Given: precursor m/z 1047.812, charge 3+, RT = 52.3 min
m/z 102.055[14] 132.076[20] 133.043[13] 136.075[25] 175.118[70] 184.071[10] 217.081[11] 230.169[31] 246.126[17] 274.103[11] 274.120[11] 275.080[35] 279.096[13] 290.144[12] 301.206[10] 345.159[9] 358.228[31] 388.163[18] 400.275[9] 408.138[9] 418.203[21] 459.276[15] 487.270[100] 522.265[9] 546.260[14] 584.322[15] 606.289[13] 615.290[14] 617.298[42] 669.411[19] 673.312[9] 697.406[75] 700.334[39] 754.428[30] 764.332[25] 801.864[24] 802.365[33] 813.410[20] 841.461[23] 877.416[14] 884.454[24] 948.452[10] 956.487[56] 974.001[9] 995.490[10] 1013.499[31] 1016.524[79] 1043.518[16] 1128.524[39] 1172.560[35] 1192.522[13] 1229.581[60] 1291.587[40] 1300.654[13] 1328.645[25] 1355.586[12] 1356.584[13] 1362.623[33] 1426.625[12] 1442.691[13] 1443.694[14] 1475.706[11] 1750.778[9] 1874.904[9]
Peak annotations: 175.12 = y(1) +R, 290.14 = y(2) +D, 418.20 = y(3) +Q, 546.26 = y(4) +Q, 617.30 = y(5) +A, 764.33 = y(6) +M(ox), 877.42 = y(7) +I, 948.45 = y(8) +A, 1192.52 = y(10) +DE, 1355.59 = y(11) +Y, 1426.63 = y(12) +A, 358.23 = b(1) +(tmt)-Q, 487.27 = b(2) +E, 584.32 = b(3) +P, 697.41 = b(4) +L, 754.43 = b(5) +G, 841.46 = b(6) +S, 956.49 = b(7) +D, 1043.52 = b(8) +S, 1172.56 = b(9) +E, 1229.58 = b(10) +G, 1328.65 = b(11) +V, 1442.69 = b(12) +N, 700.33 = y(6)-CH4SO, 884.45 = y(8)-CH4SO, 1013.50 = y(9)-CH4SO, 1128.52 = y(10)-CH4SO, 1291.59 = y(11)-CH4SO, 1362.62 = y(12)-CH4SO, 1475.71 = y(13)-CH4SO, 459.28 = a(2), 669.41 = a(4), 1300.65 = a(11), 217.08 = int SE, 246.13 = int C(cam)L-CO, 274.10 = int SEG, 274.12 = int C(cam)L, 275.08 = int NC(cam), 279.10 = int YD, 345.16 = int C(cam)LA, 388.16 = int NC(cam)L, 408.14 = int YDE, 102.06 = imm E, 133.04 = imm C(cam), 136.08 = imm Y, 230.17 = tag ion, 1356.58 = y(11)+i, 1443.69 = b(12)+i
Assignment: (tmt)-QEPLGSDSEGVNC(cam)LAYDEAIM(ox)AQQDR
Probability: 0.99
PTMs: a TMT 6/10/11-plex tag on the N-terminus, carbamidomethylation on C13 and oxidation on M21; Formula: C126[13C]4H206N35[15N]O50S2; Calculated mass: 3140.4229 Da; Intensity explained: 81%; Bond coverage: 23 of 25; Protein match: Ubiquitin thioesterase OTUB1 (OTUB1, Q96FW1); Protein positions: 11-36; Taxon: Homo sapiens; Stretches of unproven order: C13-L14, D17-E18

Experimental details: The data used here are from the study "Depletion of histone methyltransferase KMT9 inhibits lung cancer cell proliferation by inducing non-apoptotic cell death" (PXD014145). Species of origin: Homo sapiens. The sample: strain: A549; material: cells; time: 3 days after transfection; medium: DMEM with 10% fetal calf serum; mixed conditions: siControl and siKMT9alpha knock-down, 4 replicates each. Enzyme used for proteolysis: trypsin. Instrument: Q Exactive (fragmentation by HCD).